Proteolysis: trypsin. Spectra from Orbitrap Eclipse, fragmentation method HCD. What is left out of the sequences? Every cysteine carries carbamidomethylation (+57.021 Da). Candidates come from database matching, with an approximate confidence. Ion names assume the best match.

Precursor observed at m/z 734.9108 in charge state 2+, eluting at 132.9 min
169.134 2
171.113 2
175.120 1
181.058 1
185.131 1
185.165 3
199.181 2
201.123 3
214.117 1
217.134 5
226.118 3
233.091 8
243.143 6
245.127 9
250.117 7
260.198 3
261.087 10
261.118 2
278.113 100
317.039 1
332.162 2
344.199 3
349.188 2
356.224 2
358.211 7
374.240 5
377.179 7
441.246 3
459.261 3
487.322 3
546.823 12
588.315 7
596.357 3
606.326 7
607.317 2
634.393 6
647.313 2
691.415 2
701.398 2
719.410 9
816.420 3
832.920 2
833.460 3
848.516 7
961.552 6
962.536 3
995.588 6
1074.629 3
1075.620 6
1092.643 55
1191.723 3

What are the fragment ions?
| m/z | ion |
|---|---|
| 260.198 | y2 |
| 374.240 | y3 |
| 487.322 | y4 |
| 634.393 | y5 |
| 848.516 | y7 |
| 995.588 | y8 |
| 1092.643 | y9 |
| 546.823 | y9^2 |
| 1191.723 | y10 |
| 596.357 | y10^2 |
| 278.113 | b2 |
| 377.179 | b3 |
| 1074.629 | y9-H2O |
| 1075.620 | y9-NH3 |
| 261.087 | b2-NH3 |
| 250.117 | a2 |
| 349.188 | a3 |
| 214.117 | int NV |
| 217.134 | int PF-CO |
| 243.143 | int NK |
| 245.127 | int PF |
| 344.199 | int VPF |
| 358.211 | int PFL |
| 459.261 | int PFLT |
| 606.326 | int PFLTF |
| 719.410 | int PFLTFI |

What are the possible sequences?
* YNVPFLTFINKL - secure, 99%

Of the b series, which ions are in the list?
b2 and b3.

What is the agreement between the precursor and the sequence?
Since the calculated m/z is 734.9136, the error works out to -3.8 ppm.

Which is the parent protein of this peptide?
Elongation factor G, mitochondrial (Gfm1, G3I518), residues 166 to 177.